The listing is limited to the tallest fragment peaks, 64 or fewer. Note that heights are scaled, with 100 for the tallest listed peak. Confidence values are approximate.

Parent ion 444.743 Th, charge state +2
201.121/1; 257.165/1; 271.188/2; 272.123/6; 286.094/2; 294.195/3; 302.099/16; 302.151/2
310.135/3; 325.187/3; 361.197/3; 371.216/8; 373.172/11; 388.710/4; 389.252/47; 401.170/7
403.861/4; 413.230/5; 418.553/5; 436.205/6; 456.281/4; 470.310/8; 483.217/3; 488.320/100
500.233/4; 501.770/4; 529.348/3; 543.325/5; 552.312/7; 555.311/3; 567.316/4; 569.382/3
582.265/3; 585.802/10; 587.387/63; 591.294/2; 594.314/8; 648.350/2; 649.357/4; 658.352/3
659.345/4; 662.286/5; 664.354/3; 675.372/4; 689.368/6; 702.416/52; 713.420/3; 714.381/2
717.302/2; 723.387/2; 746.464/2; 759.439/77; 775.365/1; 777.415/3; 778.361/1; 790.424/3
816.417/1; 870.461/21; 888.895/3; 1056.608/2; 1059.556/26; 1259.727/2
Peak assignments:
y2: 389.25
y3: 488.32
y4: 587.39
y4++: 294.20
y5: 702.42
y6: 759.44
b3: 302.10
b4: 401.17
b5: 500.23
y3-H2O: 470.31
y4-H2O: 569.38
y6-H2O++: 371.22
a4: 373.17
internal-GDV: 272.12
Putative peptide: EGDVVK(hib)R (confidence 90%)
Monoisotopic mass: 887.4712 Da; Share of listed intensity explained: 67%; Bond coverage: 5 of 6; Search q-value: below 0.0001; Protein match: ATP synthase F(1) complex subunit alpha, mitochondrial (Atp5f1a, Q03265)

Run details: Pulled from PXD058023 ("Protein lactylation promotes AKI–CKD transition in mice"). Derived from Mus musculus. Experimental condition: material: kidney. Proteins were digested with trypsin. Acquisition was done on timsTOF Pro. Fragment m/z values are singly charged equivalents where a charge could be assigned, and as recorded otherwise.